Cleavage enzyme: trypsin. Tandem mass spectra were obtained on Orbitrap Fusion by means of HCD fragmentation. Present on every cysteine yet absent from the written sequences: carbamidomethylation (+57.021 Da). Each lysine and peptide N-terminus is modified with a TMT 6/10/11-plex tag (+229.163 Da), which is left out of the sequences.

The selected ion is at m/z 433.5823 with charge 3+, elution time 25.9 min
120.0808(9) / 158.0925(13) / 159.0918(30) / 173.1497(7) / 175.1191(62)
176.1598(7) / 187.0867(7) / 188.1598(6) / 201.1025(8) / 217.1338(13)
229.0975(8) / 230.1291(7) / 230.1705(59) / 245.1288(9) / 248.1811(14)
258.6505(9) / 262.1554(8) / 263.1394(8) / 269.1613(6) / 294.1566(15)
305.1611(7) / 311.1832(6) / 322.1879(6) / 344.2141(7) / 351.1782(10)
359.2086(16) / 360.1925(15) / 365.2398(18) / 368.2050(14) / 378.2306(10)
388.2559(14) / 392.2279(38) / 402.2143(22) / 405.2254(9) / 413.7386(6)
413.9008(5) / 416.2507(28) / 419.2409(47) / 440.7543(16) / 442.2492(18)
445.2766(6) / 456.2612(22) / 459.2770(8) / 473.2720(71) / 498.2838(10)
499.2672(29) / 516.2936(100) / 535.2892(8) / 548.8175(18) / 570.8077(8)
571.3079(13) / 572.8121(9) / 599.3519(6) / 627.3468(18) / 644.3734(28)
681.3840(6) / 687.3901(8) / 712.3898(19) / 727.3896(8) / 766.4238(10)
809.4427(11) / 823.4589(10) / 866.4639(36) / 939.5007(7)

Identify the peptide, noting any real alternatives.
WGPGRPPFR (confidence 99%)

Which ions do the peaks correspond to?
175.1191: y1 +R, 322.1879: y2 +F, 419.2409: y3 +P, 516.2936: y4 +P, 258.6505: y4 2+, 413.7386: y7 2+ +PGR, 442.2492: y8 2+ +G, 416.2507: b1 +W, 473.2720: b2 +G, 627.3468: b4 +PG, 392.2279: b5 2+ +R, 440.7543: b6 2+ +P, 158.0925: y1-NH3, 305.1611: y2-NH3, 402.2143: y3-NH3, 498.2838: y4-H2O, 499.2672: y4-NH3, 712.3898: y6-NH3, 809.4427: y7-NH3, 405.2254: y7-NH3 2+, 866.4639: y8-NH3, 766.4238: b5-NH3, 388.2559: a1, 445.2766: a2, 599.3519: a4, 217.1338: internal-PF-CO, 245.1288: internal-PF, 311.1832: internal-PGR, 368.2050: internal-GPGR, 120.0808: imm. F, 159.0918: imm. W, 230.1705: cleaved tag

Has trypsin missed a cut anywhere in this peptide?
No missed cleavages.

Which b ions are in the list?
b1, b2, b4, b5 and b6.

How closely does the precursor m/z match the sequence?
The deviation from the calculated m/z of 433.5822 is +0.3 ppm.